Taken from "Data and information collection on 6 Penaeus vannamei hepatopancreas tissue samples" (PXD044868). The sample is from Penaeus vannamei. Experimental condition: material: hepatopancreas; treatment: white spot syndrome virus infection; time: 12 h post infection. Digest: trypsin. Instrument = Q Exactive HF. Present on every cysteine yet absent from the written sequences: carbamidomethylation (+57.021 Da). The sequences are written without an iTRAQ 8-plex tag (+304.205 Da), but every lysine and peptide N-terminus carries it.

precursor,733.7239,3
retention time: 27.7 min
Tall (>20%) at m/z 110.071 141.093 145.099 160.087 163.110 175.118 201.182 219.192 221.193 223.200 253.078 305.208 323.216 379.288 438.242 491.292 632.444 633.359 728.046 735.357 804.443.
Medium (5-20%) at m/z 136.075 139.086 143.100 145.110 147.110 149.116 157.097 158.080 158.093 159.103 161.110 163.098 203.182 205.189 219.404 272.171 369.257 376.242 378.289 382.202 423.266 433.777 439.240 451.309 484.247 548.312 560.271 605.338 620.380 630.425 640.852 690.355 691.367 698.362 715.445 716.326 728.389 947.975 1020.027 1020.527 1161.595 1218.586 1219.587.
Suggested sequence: KEDNANDAQSVIMR
Match confidence: secure
Mods: only the fixed ones; Theoretical neutral mass: 2198.1575 Da; Mass error: -3.5 ppm; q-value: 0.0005; Protein's organism: Penaeus vannamei; Neutral mass: 2198.150 Da; Order taken from the database: A5-N6, A8-Q9, S10-M13
Peak labels: 175.118 (y1), 491.292 (b3 2+), 804.443 (y7), 305.208 (tag ion), 728.046 (p-NH3 3+), 698.362 (b7 2+), 548.312 (b4 2+), 369.257 (b1 2+), 1219.587 (y11 13C), 433.777 (b2 2+), 640.852 (b6 2+), 1218.586 (y11), 605.338 (y5), 158.093 (y1-NH3)